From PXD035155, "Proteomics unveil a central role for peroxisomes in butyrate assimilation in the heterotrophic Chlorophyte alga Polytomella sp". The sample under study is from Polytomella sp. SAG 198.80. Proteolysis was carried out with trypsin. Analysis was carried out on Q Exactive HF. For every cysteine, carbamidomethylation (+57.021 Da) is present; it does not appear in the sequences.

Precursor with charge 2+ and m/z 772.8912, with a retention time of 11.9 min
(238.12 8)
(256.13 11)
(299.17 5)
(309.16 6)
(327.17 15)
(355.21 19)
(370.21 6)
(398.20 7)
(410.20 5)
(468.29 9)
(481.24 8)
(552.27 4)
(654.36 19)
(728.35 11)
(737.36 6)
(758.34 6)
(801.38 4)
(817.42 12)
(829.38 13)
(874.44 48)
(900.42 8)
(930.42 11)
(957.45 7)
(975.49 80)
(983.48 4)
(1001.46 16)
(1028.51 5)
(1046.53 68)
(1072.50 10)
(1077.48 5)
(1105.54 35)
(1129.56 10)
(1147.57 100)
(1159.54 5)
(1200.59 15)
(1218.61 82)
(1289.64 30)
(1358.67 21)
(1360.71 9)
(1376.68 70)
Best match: APSAATATGYGEIHAK
Match probability: 99%
Monoisotopic mass: 1543.7631 Da
Mass error: +3.1 ppm
Backbone bonds with an ion: 12 of 15
Source protein: 2-oxoglutarate dehydrogenase, mitochondrial (PPAR00522_LOCUS21743, A0A7S0YTI5)
Protein positions: 998-1013
Observed mass: 1543.768 Da
Peak identities:
(238.12 8) b3-H2O
(256.13 11) b3
(299.17 5) a4
(309.16 6) b4-H2O
(327.17 15) b4
(355.21 19) y3
(370.21 6) a5
(398.20 7) b5
(410.20 5) ?
(468.29 9) y4
(481.24 8) b6-H2O
(552.27 4) b7-H2O
(654.36 19) y6
(728.35 11) ?
(737.36 6) y15^2
(758.34 6) ?
(801.38 4) ?
(817.42 12) y7
(829.38 13) ?
(874.44 48) y8
(900.42 8) ?
(930.42 11) b11-H2O
(957.45 7) ?
(975.49 80) y9
(983.48 4) ?
(1001.46 16) ?
(1028.51 5) y10-H2O
(1046.53 68) y10
(1072.50 10) ?
(1077.48 5) b12
(1105.54 35) ?
(1129.56 10) y11-H2O
(1147.57 100) y11
(1159.54 5) ?
(1200.59 15) y12-H2O
(1218.61 82) y12
(1289.64 30) y13
(1358.67 21) y14-H2O
(1360.71 9) ?
(1376.68 70) y14